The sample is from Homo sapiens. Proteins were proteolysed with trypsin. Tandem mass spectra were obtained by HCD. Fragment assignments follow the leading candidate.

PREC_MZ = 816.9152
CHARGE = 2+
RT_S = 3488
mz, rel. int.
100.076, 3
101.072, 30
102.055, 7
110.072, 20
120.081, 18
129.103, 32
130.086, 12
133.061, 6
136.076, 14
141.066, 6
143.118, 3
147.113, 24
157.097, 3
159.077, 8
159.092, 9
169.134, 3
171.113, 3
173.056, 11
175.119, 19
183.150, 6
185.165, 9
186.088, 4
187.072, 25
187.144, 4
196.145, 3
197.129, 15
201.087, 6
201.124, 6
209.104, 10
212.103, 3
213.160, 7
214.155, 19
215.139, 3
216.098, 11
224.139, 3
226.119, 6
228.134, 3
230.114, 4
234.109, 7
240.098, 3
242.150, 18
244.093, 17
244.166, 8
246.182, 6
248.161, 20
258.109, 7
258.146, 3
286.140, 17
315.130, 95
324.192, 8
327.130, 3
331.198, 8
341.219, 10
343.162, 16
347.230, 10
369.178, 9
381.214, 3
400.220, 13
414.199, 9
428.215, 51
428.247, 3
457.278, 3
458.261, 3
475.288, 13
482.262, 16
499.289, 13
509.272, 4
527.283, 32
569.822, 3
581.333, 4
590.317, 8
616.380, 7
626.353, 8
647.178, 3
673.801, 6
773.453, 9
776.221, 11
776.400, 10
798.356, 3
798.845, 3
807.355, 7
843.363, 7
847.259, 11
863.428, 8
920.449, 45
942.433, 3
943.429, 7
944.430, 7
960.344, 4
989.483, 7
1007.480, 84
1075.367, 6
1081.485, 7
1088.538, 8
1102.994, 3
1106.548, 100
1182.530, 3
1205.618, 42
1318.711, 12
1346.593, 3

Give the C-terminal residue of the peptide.
Lysine, written K.

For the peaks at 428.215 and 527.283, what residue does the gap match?
They sit 99.068 apart, and that matches valine (V) (residue mass 99.068).

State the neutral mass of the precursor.
It is 1631.816 Da, since (m/z − 1.00728) × 2 gives that value.

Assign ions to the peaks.
  147.11 y1
  246.18 y2
  347.23 y3
  475.29 y4
  590.32 y5
  776.40 y6
  863.43 y7
  920.45 y8
  1007.48 y9
  1106.55 y10
  1205.62 y11
  1318.71 y12
  187.07 b2
  315.13 b3
  428.22 b4
  527.28 b5
  626.35 b6
  129.10 y1-18
  130.09 y1-17
  457.28 y4-18
  458.26 y4-17
  1088.54 y10-18
  509.27 b5-18
  159.08 a2
  400.22 a4
  499.29 a5
  185.17 int(LV-28)
  201.12 int(TV)
  212.10 int(QT-18)
  213.16 int(LV)
  214.16 int(QL-28)
  216.10 int(DQ-28)
  230.11 int(QT)
  240.10 int(EQ-18)
  242.15 int(QL)
  244.09 int(DQ)
  258.11 int(EQ)
  341.22 int(QLV)
  101.07 imm. Q
  102.06 imm. E
  159.09 imm. W

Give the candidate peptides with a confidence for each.
1) GEQLVVSGSWDQTVK	0.99

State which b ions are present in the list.
b2, b3, b4, b5 and b6.

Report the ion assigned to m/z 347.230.
The ion y3 gives the peak at m/z 347.230; it corresponds to the last 3 residues (TVK), charge 1+.

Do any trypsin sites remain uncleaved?
None present.

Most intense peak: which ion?
Identity of m/z 1106.548: y10 - the last 10 residues (VSGSWDQTVK), charge 1+.